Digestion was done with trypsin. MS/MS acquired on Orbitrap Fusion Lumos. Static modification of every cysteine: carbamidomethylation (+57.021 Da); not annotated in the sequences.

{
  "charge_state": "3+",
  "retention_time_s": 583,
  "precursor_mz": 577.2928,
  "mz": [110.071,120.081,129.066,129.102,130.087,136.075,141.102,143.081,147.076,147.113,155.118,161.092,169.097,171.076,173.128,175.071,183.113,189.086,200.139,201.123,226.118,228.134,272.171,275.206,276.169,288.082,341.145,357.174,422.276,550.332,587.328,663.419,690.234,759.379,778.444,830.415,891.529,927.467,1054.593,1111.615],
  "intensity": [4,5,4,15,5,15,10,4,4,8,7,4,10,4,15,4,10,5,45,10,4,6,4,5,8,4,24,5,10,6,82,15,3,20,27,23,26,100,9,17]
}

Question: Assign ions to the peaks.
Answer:
- y(1) +K, 147.113
- y(2) +K, 275.206
- y(3) +F, 422.276
- y(4) +Q, 550.332
- y(5) +L, 663.419
- y(6) +D, 778.444
- y(7) +I, 891.529
- y(8) +Y, 1054.593
- y(9) +G, 1111.615
- b(2) +LS, 201.123
- y(1)-H2O, 129.102
- y(1)-NH3, 130.087
- b(2)-H2O, 183.113
- a(2), 173.128
- int(DDG), 288.082
- int(DLQ), 357.174
- immonium F, 120.081
- immonium Y, 136.075

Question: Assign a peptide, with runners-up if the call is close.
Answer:
#1 LSSTDDGYIDLQFKK, probability 0.99